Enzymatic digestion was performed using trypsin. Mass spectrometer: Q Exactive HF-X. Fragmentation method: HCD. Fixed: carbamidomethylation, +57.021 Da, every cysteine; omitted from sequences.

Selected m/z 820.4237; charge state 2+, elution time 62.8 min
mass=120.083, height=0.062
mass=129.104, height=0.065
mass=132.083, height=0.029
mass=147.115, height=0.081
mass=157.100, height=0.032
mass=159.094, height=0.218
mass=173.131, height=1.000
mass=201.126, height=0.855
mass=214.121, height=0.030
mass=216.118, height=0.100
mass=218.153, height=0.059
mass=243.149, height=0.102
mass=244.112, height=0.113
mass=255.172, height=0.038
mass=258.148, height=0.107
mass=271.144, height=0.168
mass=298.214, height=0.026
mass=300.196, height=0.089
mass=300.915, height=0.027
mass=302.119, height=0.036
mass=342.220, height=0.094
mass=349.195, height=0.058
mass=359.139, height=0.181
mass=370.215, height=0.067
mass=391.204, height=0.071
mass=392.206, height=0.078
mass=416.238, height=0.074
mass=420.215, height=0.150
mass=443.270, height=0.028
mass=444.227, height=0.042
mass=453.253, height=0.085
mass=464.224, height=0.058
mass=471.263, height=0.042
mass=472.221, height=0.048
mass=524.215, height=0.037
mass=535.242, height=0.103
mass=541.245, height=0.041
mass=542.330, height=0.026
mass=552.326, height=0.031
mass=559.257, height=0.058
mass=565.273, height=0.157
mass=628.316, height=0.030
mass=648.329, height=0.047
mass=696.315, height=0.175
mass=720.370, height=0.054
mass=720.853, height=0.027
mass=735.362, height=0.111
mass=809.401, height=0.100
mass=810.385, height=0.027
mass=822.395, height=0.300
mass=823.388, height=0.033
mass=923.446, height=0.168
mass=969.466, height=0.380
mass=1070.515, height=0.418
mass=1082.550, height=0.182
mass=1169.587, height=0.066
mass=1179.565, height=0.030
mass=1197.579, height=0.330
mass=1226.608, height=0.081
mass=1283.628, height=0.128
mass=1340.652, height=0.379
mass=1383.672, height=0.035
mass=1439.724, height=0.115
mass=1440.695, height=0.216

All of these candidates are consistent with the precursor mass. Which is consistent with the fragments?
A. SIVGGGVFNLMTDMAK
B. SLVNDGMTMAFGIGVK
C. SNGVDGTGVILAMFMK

The answer is A. Matched b and y ions by option: 17 for A, 6 for B and 1 for C.

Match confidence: very high, 99%
What each peak is:
m/z 120.083: F immonium
m/z 129.104: y1-18
m/z 147.115: y1
m/z 157.100: internal VG
m/z 173.131: a2
m/z 201.126: b2
m/z 214.121: internal VGG
m/z 218.153: y2
m/z 271.144: internal VGGG
m/z 300.196: b3
m/z 349.195: y3
m/z 443.270: a6
m/z 453.253: b6-18
m/z 464.224: y4
m/z 471.263: b6
m/z 552.326: b7-18
m/z 565.273: y5
m/z 696.315: y6
m/z 720.370: y14^2+
m/z 809.401: y7
m/z 923.446: y8
m/z 1070.515: y9
m/z 1169.587: y10
m/z 1226.608: y11
m/z 1283.628: y12
m/z 1340.652: y13
m/z 1439.724: y14